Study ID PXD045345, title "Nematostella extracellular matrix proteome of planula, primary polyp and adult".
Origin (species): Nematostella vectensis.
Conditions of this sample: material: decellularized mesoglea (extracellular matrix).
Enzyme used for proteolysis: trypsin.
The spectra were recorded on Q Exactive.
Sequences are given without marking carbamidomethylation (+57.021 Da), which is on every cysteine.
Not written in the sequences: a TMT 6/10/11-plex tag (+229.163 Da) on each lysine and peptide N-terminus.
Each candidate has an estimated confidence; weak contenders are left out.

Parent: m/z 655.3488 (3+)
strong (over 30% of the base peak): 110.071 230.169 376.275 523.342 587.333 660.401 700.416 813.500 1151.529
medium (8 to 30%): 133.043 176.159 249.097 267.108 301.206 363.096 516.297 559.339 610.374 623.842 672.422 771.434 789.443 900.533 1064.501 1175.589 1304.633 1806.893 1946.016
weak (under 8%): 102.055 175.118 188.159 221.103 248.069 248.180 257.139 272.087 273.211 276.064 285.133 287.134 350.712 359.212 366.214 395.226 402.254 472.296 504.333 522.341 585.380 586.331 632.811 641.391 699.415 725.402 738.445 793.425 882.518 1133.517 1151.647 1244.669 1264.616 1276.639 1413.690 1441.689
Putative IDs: {"ATNALISCDEHFK": "99%"}
PTMs: only the fixed ones
Formula: C80[13C]8H140N20[15N]2O26S
Theoretical neutral mass: 1963.0239 Da
Matched intensity: 85%
Protein: Soluble calcium-activated nucleotidase 1 (NEMVEDRAFT_v1g175561, A7SYE9)
Position in protein: 293-305
Protein's organism: Nematostella vectensis
Precursor neutral mass: 1963.025 Da
Order not fixed by the main ion series: C8-D9
What each peak is: 102.06 [E immonium], 110.07 [H immonium], 133.04 [C(cam) immonium], 230.17 [whole tag], 248.07 [internal SC], 249.10 [internal EH-H2O], 257.14 [internal HF-CO], 267.11 [internal EH], 273.21 [a1], 276.06 [internal CD], 285.13 [internal HF], 287.13 [internal TNA], 301.21 [b1], 363.10 [internal SCD], 376.28 [y1], 395.23 [y4^2], 402.25 [b2], 516.30 [b3], 523.34 [y2], 559.34 [a4], 587.33 [b4], 632.81 [y8^2], 660.40 [y3], 672.42 [a5], 700.42 [b5], 771.43 [y4-H2O], 789.44 [y4], 813.50 [b6], 882.52 [b7-H2O], 900.53 [b7], 1064.50 [y6], 1133.52 [y7-H2O], 1151.53 [y7], 1175.59 [b9], 1264.62 [y8], 1276.64 [a10], 1304.63 [b10], 1413.69 [a11], 1441.69 [b11]